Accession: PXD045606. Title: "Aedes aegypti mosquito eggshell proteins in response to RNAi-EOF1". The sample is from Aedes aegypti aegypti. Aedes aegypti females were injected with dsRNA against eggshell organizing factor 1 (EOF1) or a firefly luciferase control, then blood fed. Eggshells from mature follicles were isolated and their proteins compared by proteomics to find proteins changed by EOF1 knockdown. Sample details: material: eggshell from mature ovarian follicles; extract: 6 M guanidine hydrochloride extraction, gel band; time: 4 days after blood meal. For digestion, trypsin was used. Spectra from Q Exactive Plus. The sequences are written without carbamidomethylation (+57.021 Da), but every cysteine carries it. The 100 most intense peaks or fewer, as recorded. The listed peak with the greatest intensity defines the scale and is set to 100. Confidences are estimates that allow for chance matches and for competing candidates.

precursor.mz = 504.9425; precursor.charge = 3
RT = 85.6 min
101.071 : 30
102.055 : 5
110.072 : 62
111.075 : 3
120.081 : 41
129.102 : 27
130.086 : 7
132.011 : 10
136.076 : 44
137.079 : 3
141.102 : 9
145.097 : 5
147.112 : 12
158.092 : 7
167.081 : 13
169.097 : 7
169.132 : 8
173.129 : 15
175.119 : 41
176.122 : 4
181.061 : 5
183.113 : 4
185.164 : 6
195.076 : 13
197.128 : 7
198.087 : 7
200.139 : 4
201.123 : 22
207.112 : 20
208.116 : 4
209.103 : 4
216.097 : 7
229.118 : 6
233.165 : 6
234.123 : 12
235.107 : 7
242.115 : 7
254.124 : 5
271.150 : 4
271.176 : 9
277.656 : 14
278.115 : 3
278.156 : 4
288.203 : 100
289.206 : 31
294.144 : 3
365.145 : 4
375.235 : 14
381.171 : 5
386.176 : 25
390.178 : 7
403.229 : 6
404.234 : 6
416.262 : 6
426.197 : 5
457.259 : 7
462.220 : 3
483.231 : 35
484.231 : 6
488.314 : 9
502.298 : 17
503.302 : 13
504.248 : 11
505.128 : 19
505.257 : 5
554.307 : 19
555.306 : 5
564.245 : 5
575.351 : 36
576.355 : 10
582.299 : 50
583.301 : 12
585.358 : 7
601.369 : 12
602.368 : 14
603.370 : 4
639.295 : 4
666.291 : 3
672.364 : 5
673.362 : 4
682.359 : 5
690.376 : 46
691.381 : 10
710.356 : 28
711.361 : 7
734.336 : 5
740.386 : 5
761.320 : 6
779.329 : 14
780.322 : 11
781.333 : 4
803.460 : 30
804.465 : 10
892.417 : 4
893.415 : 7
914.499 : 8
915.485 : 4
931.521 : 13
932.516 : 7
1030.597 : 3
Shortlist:
1. NRDPVQLDSLSIR (prob. 99%)
Modified residues: none | Chemical formula: C63H109N21O22 | Monoisotopic mass: 1511.8056 Da | Mass error: +0.0 ppm | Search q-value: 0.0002 | Protein match: Small nuclear ribonucleoprotein Sm D1 (5570336, A0A903TPH2) | Protein positions: 49-61 | Protein's organism: Aedes aegypti
Peaks accounted for: y1 at 175.119; y2 at 288.203; y3 at 375.235; y4 at 488.314; y5 at 575.351; y6 at 690.376; y7 at 803.460; y8 at 931.521; y9 at 1030.597; b2 at 271.150; b3 at 386.176; b4 at 483.231; b4++ at 242.115; b5 at 582.299; b6 at 710.356; y1-NH3 at 158.092; y2-NH3 at 271.176; y6-H2O at 672.364; y8-NH3 at 914.499; y8-H2O++ at 457.259; b2-NH3 at 254.124; a5 at 554.307; a6 at 682.359; PV-CO internal at 169.132; SL-CO internal at 173.129; SL-H2O internal at 183.113; PV internal at 197.128; SL internal at 201.123; LD internal at 229.118; imm(Q) at 101.071; y1 isotope at 176.122; y2 isotope at 289.206; b4 isotope at 484.231; a5 isotope at 555.306; y5 isotope at 576.355; b5 isotope at 583.301; y6 isotope at 691.381; b6 isotope at 711.361; y7 isotope at 804.465; y8 isotope at 932.516